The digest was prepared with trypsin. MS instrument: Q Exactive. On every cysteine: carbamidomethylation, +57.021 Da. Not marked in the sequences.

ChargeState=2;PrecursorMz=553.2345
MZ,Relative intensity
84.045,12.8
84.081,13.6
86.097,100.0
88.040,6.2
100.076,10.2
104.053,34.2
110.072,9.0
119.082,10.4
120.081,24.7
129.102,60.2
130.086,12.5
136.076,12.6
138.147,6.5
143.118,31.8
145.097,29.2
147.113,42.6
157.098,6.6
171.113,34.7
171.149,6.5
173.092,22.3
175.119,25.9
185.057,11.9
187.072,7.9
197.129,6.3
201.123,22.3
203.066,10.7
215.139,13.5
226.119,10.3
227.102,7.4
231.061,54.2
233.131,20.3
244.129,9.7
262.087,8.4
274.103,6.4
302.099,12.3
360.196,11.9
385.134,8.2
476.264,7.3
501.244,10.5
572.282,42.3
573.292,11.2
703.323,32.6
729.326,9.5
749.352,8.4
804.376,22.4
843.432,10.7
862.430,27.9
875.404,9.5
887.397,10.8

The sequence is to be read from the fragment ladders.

The precursor, m/z 553.2345 with charge state 2+, has neutral mass 1104.454 Da.

The y series is read from the C-terminus and starts from water plus a proton (19.018):
y1 175.119: +156.101 = R
y3 501.244: +326.125 = possibly Y + Y
y4 572.282: +71.038 = A
y5 703.323: +131.041 = M
y6 804.376: +101.053 = T
y7 875.404: +71.028 = A
Step from the last y ion to MH+: 230.06 = possibly D + D

From the N-terminus, the b series, with one proton (1.007) as its origin:
b2 231.061: +230.054 = possibly D + D
b3 302.099: +71.038 = A

So far the sequence reads [230.054]ATMA[326.125]R, with masses in place of the unread parts.

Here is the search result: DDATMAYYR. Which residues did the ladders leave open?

230.054 = DD (calculated 230.054)
326.125 = YY (calculated 326.127)
Whole peptide: calculated 1104.455 Da, measured 1104.454.

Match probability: 0.99
Ions assigned: b2+ 231.061 | y4+ 572.282 | M immonium 104.053 | y5+ 703.323 | y1+ 175.119 | y6+ 804.376 | Y immonium 136.076 | b3+ 302.099 | a2+ 203.066 | y3+ 501.244 | y7+ 875.404 | b4-H2O+ 385.134 | a3+ 274.103 | a1+ 88.040